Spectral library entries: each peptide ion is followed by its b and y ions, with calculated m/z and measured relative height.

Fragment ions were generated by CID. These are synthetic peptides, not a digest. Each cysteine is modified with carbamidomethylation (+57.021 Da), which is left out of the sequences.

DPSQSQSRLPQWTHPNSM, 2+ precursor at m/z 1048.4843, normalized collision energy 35
(448.186) 700 y4
(585.245) 300 y5
(686.293) 300 y6
(824.895) 500 b14(2+)
(872.372) 600 y7
(873.421) 200 b15(2+)
(886.401) 200 b8
(898.928) 200 y15(2+)
(930.443) 300 b16(2+)
(942.445) 700 y16(2+)
(973.959) 400 b17(2+)
(990.971) 10000 y17(2+)
(999.485) 700 b9
(1000.431) 200 y8
(1097.483) 1000 y9
(1210.567) 200 y10
(1224.597) 300 b11
(1410.676) 400 b12
(1453.700) 200 y12
(1511.724) 500 b13
(1648.783) 1000 b14

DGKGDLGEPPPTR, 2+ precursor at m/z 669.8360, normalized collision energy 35
(276.167) 200 y2
(301.151) 100 b3
(358.172) 300 b4
(373.219) 2200 y3
(470.272) 600 y4
(473.199) 900 b5
(567.325) 10000 y5
(582.780) 200 b12(2+)
(583.812) 700 y11(2+)
(586.283) 1200 b6
(612.323) 2800 y12(2+)
(643.305) 500 b7
(696.367) 400 y6
(753.389) 2100 y7
(772.347) 4299 b8
(866.473) 1100 y8
(869.400) 200 b9
(966.453) 100 b10
(981.500) 400 y9
(1038.521) 1500 y10

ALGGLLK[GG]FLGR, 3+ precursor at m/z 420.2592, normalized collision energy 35
(185.128) 900 b2
(232.140) 600 y2
(246.650) 100 y4(2+)
(345.224) 400 y3
(367.719) 600 y5(2+)
(384.242) 500 b7(2+)
(412.255) 300 b5
(457.777) 200 b8(2+)
(480.803) 200 y7(2+)
(492.293) 1000 y4
(509.314) 200 y8(2+)
(514.319) 200 b9(2+)
(525.340) 400 b6
(537.825) 10000 y9(2+)
(594.367) 200 y10(2+)

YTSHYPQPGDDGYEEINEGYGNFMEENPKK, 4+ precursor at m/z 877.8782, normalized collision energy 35
(341.504) 303 y8(3+)
(372.261) 454 y3
(375.166) 303 b6(2+)
(439.196) 1212 b7(2+)
(452.880) 152 y11(3+)
(471.887) 454 y12(3+)
(486.303) 757 y4
(487.722) 454 b8(2+)
(489.209) 757 b4
(511.752) 454 y8(2+)
(514.901) 303 y13(3+)
(516.233) 606 b9(2+)
(552.916) 303 y14(3+)
(568.774) 454 y9(2+)
(573.746) 606 b10(2+)
(590.610) 454 y15(3+)
(597.285) 909 y10(2+)
(615.346) 1061 y5
(631.260) 909 b11(2+)
(652.273) 3635 b5
(659.770) 1212 b12(2+)
(676.639) 454 y17(3+)
(678.816) 757 y11(2+)
(707.327) 3484 y12(2+)
(730.993) 1061 y18(3+)
(741.302) 3789 b13(2+)
(744.389) 1212 y6
(749.325) 909 b6
(771.848) 1364 y13(2+)
(788.343) 1212 y20(3+)
(805.823) 2727 b14(2+)
(826.685) 909 y21(3+)
(828.870) 3181 y14(2+)
(845.692) 1061 y22(3+)
(870.345) 909 b15(2+)
(885.412) 454 y15(2+)
(920.729) 606 y24(3+)
(926.887) 1364 b16(2+)
(949.933) 6665 y16(2+)
(953.080) 757 y25(3+)
(974.437) 606 b8
(983.908) 1364 b17(2+)
(1007.435) 1212 y26(3+)
(1014.454) 10000 y17(2+)
(1022.498) 1061 y8
(1031.458) 757 b9
(1048.429) 909 b18(2+)
(1053.121) 606 y27(3+)
(1076.940) 454 b19(2+)
(1082.131) 1364 y28(3+)
(1095.986) 1666 y18(2+)
(1115.814) 1061 y29(3+)
(1121.467) 757 b29(3+)
(1124.497) 6060 y19(2+)
(1136.541) 454 y9
(1146.485) 757 b10
(1158.472) 757 b20(2+)
(1182.010) 1970 y20(2+)
(1186.983) 1061 b21(2+)
(1193.562) 1212 y10
(1239.524) 1970 y21(2+)
(1244.004) 757 b22(2+)
(1261.512) 454 b11
(1268.034) 757 y22(2+)
(1316.561) 7881 y23(2+)
(1317.538) 4395 b23(2+)
(1318.533) 909 b12
(1356.625) 454 y11
(1380.590) 152 y24(2+)
(1413.647) 454 y12
(1481.597) 303 b13
(1510.648) 152 y26(2+)
(1512.101) 303 b26(2+)
(1542.689) 152 y13
(1610.639) 152 b14

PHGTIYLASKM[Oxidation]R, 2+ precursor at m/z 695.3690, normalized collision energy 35
(235.119) 4231 b2
(292.140) 769 b3
(322.154) 769 y2
(391.713) 385 b7(2+)
(393.188) 769 b4
(450.249) 385 y3
(506.272) 3076 b5
(537.281) 2693 y4
(578.313) 4614 y10(2+)
(608.318) 3462 y5
(646.843) 7310 y11(2+)
(669.336) 2307 b6
(721.403) 1923 y6
(782.420) 2693 b7
(853.457) 2307 b8
(884.466) 6924 y7
(940.489) 385 b9
(997.550) 2307 y8
(1068.584) 1154 b10
(1098.598) 1923 y9
(1155.619) 10000 y10
(1215.619) 385 b11

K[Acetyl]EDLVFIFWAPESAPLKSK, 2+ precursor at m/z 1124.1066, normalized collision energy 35
(362.240) 100 y3
(415.182) 1000 b3
(475.324) 200 y4
(514.293) 100 y10(2+)
(528.266) 800 b4
(572.377) 2000 y5
(627.335) 900 b5
(643.414) 700 y6
(680.867) 100 y12(2+)
(730.446) 1200 y7
(774.403) 1400 b6
(810.943) 300 y14(2+)
(859.488) 500 y8
(860.477) 400 y15(2+)
(887.487) 2000 b7
(917.019) 1700 y16(2+)
(956.541) 10000 y9
(974.533) 1400 y17(2+)
(1007.538) 100 b17(2+)
(1027.578) 7598 y10
(1034.556) 1300 b8
(1039.054) 300 y18(2+)
(1051.054) 300 b18(2+)
(1213.658) 6201 y11
(1220.635) 1500 b9
(1291.672) 2400 b10
(1360.726) 9702 y12
(1388.725) 100 b11
(1473.810) 3301 y13
(1517.767) 200 b12
(1604.800) 100 b13
(1620.878) 5200 y14
(1675.837) 400 b14
(1719.947) 800 y15
(1833.031) 200 y16

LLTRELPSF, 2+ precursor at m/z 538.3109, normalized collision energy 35
(166.086) 700 y1
(227.175) 400 b2
(253.118) 400 y2
(350.171) 7700 y3
(412.255) 1000 b7(2+)
(425.227) 100 y7(2+)
(455.771) 1899 b8(2+)
(463.255) 300 y4
(481.769) 200 y8(2+)
(613.367) 300 b5
(726.451) 10000 b6
(748.399) 100 y6
(849.446) 1200 y7
(910.536) 1200 b8